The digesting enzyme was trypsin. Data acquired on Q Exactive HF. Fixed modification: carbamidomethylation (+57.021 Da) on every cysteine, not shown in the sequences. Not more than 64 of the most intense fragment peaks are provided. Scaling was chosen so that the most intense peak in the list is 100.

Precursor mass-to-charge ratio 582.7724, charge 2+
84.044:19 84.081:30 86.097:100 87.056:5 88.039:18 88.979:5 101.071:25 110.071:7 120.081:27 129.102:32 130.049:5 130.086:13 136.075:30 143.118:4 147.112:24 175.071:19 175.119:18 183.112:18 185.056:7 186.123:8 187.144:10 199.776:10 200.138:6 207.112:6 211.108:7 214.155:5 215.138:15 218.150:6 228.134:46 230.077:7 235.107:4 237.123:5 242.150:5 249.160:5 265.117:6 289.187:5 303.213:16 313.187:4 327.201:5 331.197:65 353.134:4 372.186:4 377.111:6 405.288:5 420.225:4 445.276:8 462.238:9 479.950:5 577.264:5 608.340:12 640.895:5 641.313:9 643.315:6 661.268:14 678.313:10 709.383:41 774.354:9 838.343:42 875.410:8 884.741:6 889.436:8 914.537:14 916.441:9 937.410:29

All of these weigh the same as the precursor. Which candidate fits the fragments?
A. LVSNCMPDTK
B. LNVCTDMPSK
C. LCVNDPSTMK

Option: B; peptide: LNVCTDMPSK. Matched b and y ions: 1 for A, 9 for B and 2 for C.

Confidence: 0.99
Peak assignments:
imm(K-NH3)	84.081
imm(L/I)	86.097
imm(N)	87.056
imm(D)	88.039
y(1)-H2O+	129.102
y(1)-NH3+	130.086
y(1)+	147.112
a(2)+	200.138
b(2)-NH3+	211.108
b(2)+	228.134
y(3)-H2O+	313.187
b(3)+	327.201
y(3)+	331.197
int CTD	377.111
y(4)+	462.238
y(5)+	577.264
y(6)+	678.313
y(7)+	838.343
y(8)+	937.410